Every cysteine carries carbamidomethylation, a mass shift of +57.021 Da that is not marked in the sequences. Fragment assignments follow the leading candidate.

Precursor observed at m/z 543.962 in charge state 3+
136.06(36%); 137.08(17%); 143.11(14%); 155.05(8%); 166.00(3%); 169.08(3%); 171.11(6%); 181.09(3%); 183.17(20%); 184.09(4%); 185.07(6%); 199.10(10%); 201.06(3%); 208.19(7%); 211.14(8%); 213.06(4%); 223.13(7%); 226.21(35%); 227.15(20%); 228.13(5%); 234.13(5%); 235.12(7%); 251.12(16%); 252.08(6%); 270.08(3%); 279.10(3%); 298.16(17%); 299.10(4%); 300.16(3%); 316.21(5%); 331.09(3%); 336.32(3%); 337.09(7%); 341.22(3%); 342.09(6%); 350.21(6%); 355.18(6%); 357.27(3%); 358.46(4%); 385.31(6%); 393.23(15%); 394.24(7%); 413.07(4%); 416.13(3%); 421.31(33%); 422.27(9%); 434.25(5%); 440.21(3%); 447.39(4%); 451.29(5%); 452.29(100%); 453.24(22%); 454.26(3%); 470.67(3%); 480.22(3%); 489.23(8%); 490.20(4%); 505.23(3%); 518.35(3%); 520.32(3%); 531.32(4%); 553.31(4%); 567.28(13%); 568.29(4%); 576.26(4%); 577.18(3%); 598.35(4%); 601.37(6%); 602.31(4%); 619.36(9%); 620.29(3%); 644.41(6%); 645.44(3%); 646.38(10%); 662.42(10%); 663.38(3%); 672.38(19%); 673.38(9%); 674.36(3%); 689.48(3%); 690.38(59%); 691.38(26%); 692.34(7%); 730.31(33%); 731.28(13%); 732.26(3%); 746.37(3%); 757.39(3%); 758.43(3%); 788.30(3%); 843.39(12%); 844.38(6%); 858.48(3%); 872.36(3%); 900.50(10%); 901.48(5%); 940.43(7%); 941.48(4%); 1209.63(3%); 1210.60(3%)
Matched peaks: 136.06 -> Imm-Y | 143.11 -> a2 | 155.05 -> y1 | 171.11 -> b2 | 208.19 -> y2-H2O | 211.14 -> b4^2 | 226.21 -> y2 | 355.18 -> y3 | 393.23 -> a4 | 421.31 -> b4 | 434.25 -> y4-H2O | 452.29 -> y4 | 453.24 -> y4 M+1 | 518.35 -> b5 | 567.28 -> y5 | 568.29 -> y5 M+1 | 601.37 -> b6-H2O | 619.36 -> b6 | 620.29 -> b6 M+1 | 662.42 -> a7 | 672.38 -> b7-H2O | 673.38 -> b7-H2O M+1 | 690.38 -> b7 | 691.38 -> b7 M+1 | 730.31 -> y6 | 731.28 -> y6 M+1 | 843.39 -> y7 | 844.38 -> y7 M+1 | 900.50 -> b9 | 901.48 -> b9 M+1 | 940.43 -> y8 | 941.48 -> y8 M+1 | 1209.63 -> y11 | 1210.60 -> y11 M+1
Proposed sequence: AVLHPTAPLYDPEAK(+8)
Reliability: 99%
Chemical formula: C69[13C]6H116N16[15N]2O22; Theoretical neutral mass: 1628.8654 Da; Cleavages seen: 12 of 14; Organism: Homo sapiens; Observed mass: 1628.864 Da

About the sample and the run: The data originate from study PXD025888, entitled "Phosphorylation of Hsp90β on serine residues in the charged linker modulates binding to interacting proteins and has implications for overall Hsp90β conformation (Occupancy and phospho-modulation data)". The biological material was derived from Homo sapiens. Note that the instrument was Orbitrap Fusion. Low-resolution MS/MS; allow 0.5 m/z on fragment masses.